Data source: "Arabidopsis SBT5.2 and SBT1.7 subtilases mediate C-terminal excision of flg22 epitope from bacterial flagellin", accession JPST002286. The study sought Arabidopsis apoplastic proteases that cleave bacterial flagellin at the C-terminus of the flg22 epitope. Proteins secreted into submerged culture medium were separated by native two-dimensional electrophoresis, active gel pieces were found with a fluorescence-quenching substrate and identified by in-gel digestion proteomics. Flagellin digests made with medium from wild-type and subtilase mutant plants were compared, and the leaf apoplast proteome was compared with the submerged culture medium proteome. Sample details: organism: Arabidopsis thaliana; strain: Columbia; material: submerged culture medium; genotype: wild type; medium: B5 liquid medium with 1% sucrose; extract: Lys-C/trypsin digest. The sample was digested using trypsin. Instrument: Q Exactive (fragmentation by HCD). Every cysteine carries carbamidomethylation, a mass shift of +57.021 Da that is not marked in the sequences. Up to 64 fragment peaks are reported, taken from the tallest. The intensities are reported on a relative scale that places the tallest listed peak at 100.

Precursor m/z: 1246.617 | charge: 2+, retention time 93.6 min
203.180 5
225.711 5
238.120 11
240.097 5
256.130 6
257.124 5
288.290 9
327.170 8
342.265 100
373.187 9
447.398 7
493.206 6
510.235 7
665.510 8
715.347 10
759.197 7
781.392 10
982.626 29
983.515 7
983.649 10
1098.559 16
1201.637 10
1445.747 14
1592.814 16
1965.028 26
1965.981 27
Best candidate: NSPASAPFQFTVFDFYNAVLTR, tentative, 60%; else another sequence or form, tentative, 40%
Neutral mass: 2491.219 Da
Peak identities: int. SPA-H2O 238.12 | int. SPA 256.13 | int. PASA 327.17 | int. PFQ 373.19 | b6-H2O 510.24 | y9 1098.56 | y12 1445.75 | y13 1592.81